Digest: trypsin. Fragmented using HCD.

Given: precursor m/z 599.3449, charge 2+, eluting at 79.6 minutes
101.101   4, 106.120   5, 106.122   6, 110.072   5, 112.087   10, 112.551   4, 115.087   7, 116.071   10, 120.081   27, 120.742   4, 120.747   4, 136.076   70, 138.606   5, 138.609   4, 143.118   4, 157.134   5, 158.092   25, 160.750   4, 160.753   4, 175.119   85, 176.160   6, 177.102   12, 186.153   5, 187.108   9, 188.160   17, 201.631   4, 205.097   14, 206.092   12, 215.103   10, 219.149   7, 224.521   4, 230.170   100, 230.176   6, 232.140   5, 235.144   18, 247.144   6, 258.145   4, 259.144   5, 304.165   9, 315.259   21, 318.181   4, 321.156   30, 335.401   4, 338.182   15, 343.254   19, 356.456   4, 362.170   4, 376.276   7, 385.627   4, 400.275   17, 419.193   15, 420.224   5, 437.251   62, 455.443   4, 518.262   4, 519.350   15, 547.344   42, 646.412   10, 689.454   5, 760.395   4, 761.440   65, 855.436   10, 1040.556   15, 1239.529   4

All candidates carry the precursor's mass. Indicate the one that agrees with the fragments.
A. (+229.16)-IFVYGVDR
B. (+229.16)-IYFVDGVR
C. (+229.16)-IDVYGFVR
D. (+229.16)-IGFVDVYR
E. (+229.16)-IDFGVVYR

D. Matched ions (b and y): 3 for A, 3 for B, 3 for C, 9 for D and 6 for E.

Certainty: very high, 99%
Peak labels: 112.087 = imm. R-NH3 | 120.081 = imm. F | 136.076 = imm. Y | 158.092 = y1-NH3 | 175.119 = y1 | 177.102 = internal GF-CO | 187.108 = internal VD-CO | 205.097 = internal GF | 215.103 = internal VD | 219.149 = internal FV-CO | 230.170 = tag ion | 247.144 = internal FV | 304.165 = internal GFV | 315.259 = a1 | 321.156 = y2-NH3 | 338.182 = y2 | 343.254 = b1 | 362.170 = internal FVD | 400.275 = b2 | 419.193 = internal GFVD | 420.224 = y3-NH3 | 437.251 = y3 | 519.350 = a3 | 547.344 = b3 | 646.412 = b4 | 761.440 = b5 | 855.436 = y7